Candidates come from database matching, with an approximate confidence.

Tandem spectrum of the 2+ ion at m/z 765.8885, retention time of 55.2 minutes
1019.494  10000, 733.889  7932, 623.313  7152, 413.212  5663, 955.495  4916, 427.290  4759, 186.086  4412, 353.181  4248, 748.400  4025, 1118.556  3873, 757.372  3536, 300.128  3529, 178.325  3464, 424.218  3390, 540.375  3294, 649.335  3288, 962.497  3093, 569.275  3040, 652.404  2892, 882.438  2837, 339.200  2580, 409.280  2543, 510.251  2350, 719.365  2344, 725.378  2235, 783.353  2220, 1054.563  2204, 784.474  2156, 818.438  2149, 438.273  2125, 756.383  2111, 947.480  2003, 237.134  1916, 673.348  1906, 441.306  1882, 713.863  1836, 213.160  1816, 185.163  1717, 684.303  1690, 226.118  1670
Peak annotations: [(1019.494, "y9"), (733.889, "parent-CH4SO++"), (413.212, "b4"), (955.495, "y9-CH4SO"), (186.086, "b2"), (748.400, "b7"), (1118.556, "y10"), (757.372, "parent-NH3++"), (300.128, "b3"), (649.335, "b6"), (962.497, "b9"), (569.275, "y5"), (882.438, "y8"), (510.251, "y9++"), (719.365, "y7-CH4SO"), (1054.563, "y10-CH4SO"), (818.438, "y8-CH4SO"), (237.134, "int VH"), (673.348, "y12++"), (213.160, "int LV"), (185.163, "int LV-CO"), (684.303, "y6")]
Candidate: NANLVHVVDFGM(+15.99)AK (prob. 99%)
Mods: oxidation on M12 | Precursor error: -2.4 ppm | Share of listed intensity explained: 60% | Backbone bonds with an ion: 8 of 13

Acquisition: Organisms in this study: Yarrowia lipolytica and Rhodotorula toruloides. Sample details: strain: IFO0880; material: cells; method: label-free data-dependent acquisition, Orbitrap Fusion Lumos. Enzyme: trypsin. Fragmentation = HCD.